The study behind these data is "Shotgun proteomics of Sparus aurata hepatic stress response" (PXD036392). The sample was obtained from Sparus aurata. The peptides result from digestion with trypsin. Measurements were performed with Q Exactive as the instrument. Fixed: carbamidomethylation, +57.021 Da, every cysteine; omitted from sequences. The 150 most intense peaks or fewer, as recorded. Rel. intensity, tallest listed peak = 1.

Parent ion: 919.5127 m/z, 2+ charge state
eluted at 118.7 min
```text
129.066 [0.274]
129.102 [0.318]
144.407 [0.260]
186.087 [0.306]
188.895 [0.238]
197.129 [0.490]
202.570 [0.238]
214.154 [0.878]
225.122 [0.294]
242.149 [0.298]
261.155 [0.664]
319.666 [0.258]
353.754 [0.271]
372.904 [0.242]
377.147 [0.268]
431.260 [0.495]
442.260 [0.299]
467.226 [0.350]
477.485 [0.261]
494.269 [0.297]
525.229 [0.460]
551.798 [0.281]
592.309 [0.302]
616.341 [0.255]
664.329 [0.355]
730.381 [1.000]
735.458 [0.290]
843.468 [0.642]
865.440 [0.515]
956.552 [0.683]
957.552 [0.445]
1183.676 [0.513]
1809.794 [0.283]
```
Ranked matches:
1. QIGADGLNLLINNAAVNK: good
Modifications: none
Chemical formula: C79H136N24O26
Explained intensity: 64%
Bond coverage: 8 of 17
From protein: Zgc:158868 (zgc:158868, A0A671Y4L5)
Labelled peaks: 129.066 internal-GA, 129.102 y(1)-H2O, 186.087 internal-NA, 214.154 a(2), 225.122 b(2)-NH3, 242.149 b(2), 261.155 y(2), 431.260 y(4), 467.226 b(5)-H2O, 525.229 b(6)-NH3, 616.341 y(6), 730.381 y(7), 843.468 y(8), 865.440 b(9)-NH3, 956.552 y(9), 957.552 y(9) isotope, 1183.676 y(11)